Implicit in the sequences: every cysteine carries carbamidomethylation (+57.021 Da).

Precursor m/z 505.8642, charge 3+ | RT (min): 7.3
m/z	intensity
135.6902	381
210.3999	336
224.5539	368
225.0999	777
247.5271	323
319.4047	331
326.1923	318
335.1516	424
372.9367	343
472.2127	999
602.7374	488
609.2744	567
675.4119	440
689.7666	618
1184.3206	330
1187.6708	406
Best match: HSSSSSSSCHHCR
Est. probability: 99%
Mass error: -2.1 ppm | Neutral mass: 1514.571 Da | Order not fixed by the main ion series: S4-C9, C12-R13
Labelled peaks: 335.15 -> y2, 472.21 -> y3, 609.27 -> y4, 602.74 -> y10 2+, 689.77 -> y12 2+, 225.10 -> b2

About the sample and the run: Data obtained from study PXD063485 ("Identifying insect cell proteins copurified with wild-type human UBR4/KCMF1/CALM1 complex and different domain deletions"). Organism of origin: Trichoplusia ni. Digestion was done with trypsin. The instrument in this experiment was Orbitrap Exploris 480; ions were fragmented by HCD.